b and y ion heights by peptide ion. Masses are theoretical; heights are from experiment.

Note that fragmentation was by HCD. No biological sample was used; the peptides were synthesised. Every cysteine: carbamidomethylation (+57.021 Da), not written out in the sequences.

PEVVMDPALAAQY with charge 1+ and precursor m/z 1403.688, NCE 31
"227.103","48" [b2]
"310.140","8" [y2]
"326.171","98" [b3]
"381.177","3" [y3]
"425.239","58" [b4]
"452.214","3" [y4]
"556.280","21" [b5]
"565.298","5" [y5]
"671.307","100" [b6]
"733.388","41" [y7]
"768.360","5" [b7]
"839.397","31" [b8]
"952.481","17" [b9]
"1023.518","14" [b10]
"1094.555","7" [b11]
"1222.614","3" [b12]

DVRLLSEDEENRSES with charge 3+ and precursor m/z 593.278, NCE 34
"106.050","100" [y1]
"215.103","19" [b2]
"322.124","4" [y3]
"342.706","4" [b6++]
"371.204","41" [b3]
"464.740","4" [b8++]
"478.226","19" [y4]
"484.288","51" [b4]
"529.262","7" [b9++]
"592.269","99" [y5]
"597.372","100" [b5]
"684.404","49" [b6]
"721.311","82" [y6]
"728.855","19" [b12++]
"772.371","18" [b13++]
"782.366","7" [y13++]
"813.446","48" [b7]
"836.892","40" [b14++]
"850.354","30" [y7]
"928.473","53" [b8]
"965.381","33" [y8]
"1057.516","15" [b9]
"1181.455","4" [y10]

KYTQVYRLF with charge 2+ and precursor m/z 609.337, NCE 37
"166.086","3" [y1]
"279.170","3" [y2]
"292.166","12" [b2]
"393.213","1" [b3]
"435.271","7" [y3]
"470.256","3" [b7++]
"598.335","25" [y4]
"620.340","3" [b5]
"697.403","28" [y5]
"783.404","2" [b6]
"825.462","30" [y6]
"926.509","100" [y7]
"1089.573","62" [y8]

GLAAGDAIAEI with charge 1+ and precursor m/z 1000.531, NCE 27
"171.113","2" [b2]
"242.150","17" [b3]
"261.145","3" [y2]
"313.187","23" [b4]
"332.182","4" [y3]
"370.208","4" [b5]
"445.266","4" [y4]
"485.235","28" [b6]
"516.303","3" [y5]
"556.273","100" [b7]
"669.357","67" [b8]
"688.351","2" [y7]
"740.394","30" [b9]
"759.388","6" [y8]
"830.425","3" [y9]
"869.436","24" [b10]

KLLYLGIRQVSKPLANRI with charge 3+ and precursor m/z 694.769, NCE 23
"242.186","17" [b2]
"342.214","15" [y6++]
"355.270","14" [b3]
"406.261","4" [y7++]
"473.283","3" [y4]
"479.316","1" [b8++]
"518.334","10" [b4]
"543.345","4" [b9++]
"586.367","3" [y5]
"592.879","15" [b10++]
"631.418","14" [b5]
"636.395","10" [b11++]
"641.391","7" [y11++]
"683.420","82" [y6]
"697.933","6" [y12++]
"700.443","100" [b12++]
"726.444","49" [y13++]
"748.969","3" [b13++]
"782.986","30" [y14++]
"811.515","3" [y7]
"864.518","54" [y15++]
"898.547","7" [y8]
"921.060","96" [y16++]
"977.602","42" [y17++]

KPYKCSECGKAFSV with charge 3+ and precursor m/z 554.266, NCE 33
"118.086","49" [y1]
"195.113","3" [b3++]
"205.118","82" [y2]
"226.155","16" [b2]
"339.176","3" [b5++]
"352.187","8" [y3]
"382.692","4" [b6++]
"384.689","4" [y7++]
"389.218","30" [b3]
"423.224","3" [y4]
"447.213","8" [b7++]
"517.313","5" [b4]
"527.228","5" [b8++]
"551.319","4" [y5]
"555.739","19" [b9++]
"608.340","22" [y6]
"619.786","15" [b10++]
"636.789","26" [y11++]
"655.305","26" [b11++]
"677.344","3" [b5]
"718.321","22" [y12++]
"728.839","21" [b12++]
"766.847","100" [y13++]
"768.371","23" [y7]
"772.355","15" [b13++]
"893.419","4" [b7]
"897.413","4" [y8]
"984.445","5" [y9]
"1053.449","1" [b8]
"1110.471","7" [b9]
"1144.476","10" [y10]
"1272.571","4" [y11]

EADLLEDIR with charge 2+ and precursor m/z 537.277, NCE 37
"175.119","14" [y1]
"201.087","3" [b2]
"288.203","100" [y2]
"316.114","9" [b3]
"403.230","12" [y3]
"429.198","1" [b4]
"532.273","27" [y4]
"645.357","42" [y5]
"758.441","13" [y6]
"873.468","15" [y7]
"944.505","3" [y8]

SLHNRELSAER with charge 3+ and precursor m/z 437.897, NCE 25
"175.119","3" [y1]
"201.123","6" [b2]
"304.667","2" [b5++]
"338.182","4" [b3]
"369.188","6" [b6++]
"375.199","2" [y3]
"425.730","5" [b7++]
"430.733","3" [y7++]
"462.231","10" [y4]
"469.246","2" [b8++]
"487.754","33" [y8++]
"556.284","100" [y9++]
"569.286","2" [b10++]
"575.315","3" [y5]
"612.826","2" [y10++]
"704.357","1" [y6]

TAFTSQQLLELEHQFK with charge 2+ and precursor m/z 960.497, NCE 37
"147.113","15" [y1]
"173.092","87" [b2]
"294.181","19" [y2]
"320.160","48" [b3]
"421.208","17" [b4]
"422.240","30" [y3]
"508.240","29" [b5]
"522.280","4" [y8++]
"559.299","100" [y4]
"636.299","4" [b6]
"688.341","41" [y5]
"764.357","10" [b7]
"801.425","46" [y6]
"877.441","5" [b8]
"930.468","39" [y7]
"1043.552","52" [y8]
"1156.636","38" [y9]
"1284.695","13" [y10]
"1412.753","4" [y11]
"1499.785","14" [y12]
"1600.833","7" [y13]

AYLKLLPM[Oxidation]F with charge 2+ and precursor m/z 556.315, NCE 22
"166.086","29" [y1]
"235.108","28" [b2]
"313.122","5" [y2]
"348.192","7" [b3]
"400.257","17" [b7++]
"410.174","100" [y3]
"473.775","29" [b8++]
"476.287","4" [b4]
"520.796","4" [y8++]
"523.258","9" [y4]
"589.371","13" [b5]
"636.343","3" [y5]
"702.455","86" [b6]
"764.438","14" [y6]
"799.508","5" [b7]
"877.522","44" [y7]
"946.543","24" [b8]

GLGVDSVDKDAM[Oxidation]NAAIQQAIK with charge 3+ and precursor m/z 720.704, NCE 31
"147.113","25" [y1]
"171.113","57" [b2]
"228.134","100" [b3]
"260.197","19" [y2]
"294.179","2" [y5++]
"327.203","20" [b4]
"331.234","21" [y3]
"350.721","3" [y6++]
"442.230","6" [b5]
"459.293","25" [y4]
"529.262","6" [b6]
"552.298","3" [y10++]
"587.351","44" [y5]
"602.779","3" [b12++]
"628.330","4" [b7]
"659.801","4" [b13++]
"695.319","8" [b14++]
"700.435","51" [y6]
"709.377","19" [y13++]
"730.838","3" [b15++]
"743.357","3" [b8]
"766.891","24" [y14++]
"771.472","89" [y7]
"787.380","2" [b16++]
"816.425","14" [y15++]
"842.509","23" [y8]
"859.941","29" [y16++]
"917.454","68" [y17++]
"956.552","27" [y9]
"966.988","6" [y18++]
"986.479","9" [b10]
"995.499","30" [y19++]
"1057.516","7" [b11]
"1103.588","6" [y10]
"1174.625","7" [y11]
"1204.551","3" [b12]
"1289.652","9" [y12]
"1417.747","2" [y13]
"1460.669","1" [b15]
"1532.774","2" [y14]

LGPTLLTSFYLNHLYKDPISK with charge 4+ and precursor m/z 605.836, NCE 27
"147.113","7" [y1]
"171.113","13" [b2]
"234.145","8" [y2]
"369.213","8" [b4]
"444.282","30" [y4]
"482.297","20" [b5]
"497.605","9" [y12+++]
"546.628","11" [y13+++]
"550.809","3" [y9++]
"559.309","6" [y5]
"575.638","9" [y14+++]
"595.381","13" [b6]
"607.830","21" [y10++]
"609.321","13" [y15+++]
"647.016","5" [y16+++]
"664.372","45" [y11++]
"684.710","3" [y17+++]
"687.404","4" [y6]
"692.038","6" [b18+++]
"729.393","3" [b13++]
"745.904","100" [y12++]
"750.744","23" [y19+++]
"769.751","13" [y20+++]
"819.438","54" [y13++]
"850.467","9" [y7]
"862.954","46" [y14++]
"913.478","63" [y15++]
"930.529","10" [b9]
"963.551","3" [y8]
"970.020","27" [y16++]
"1026.562","14" [y17++]
"1077.086","5" [y18++]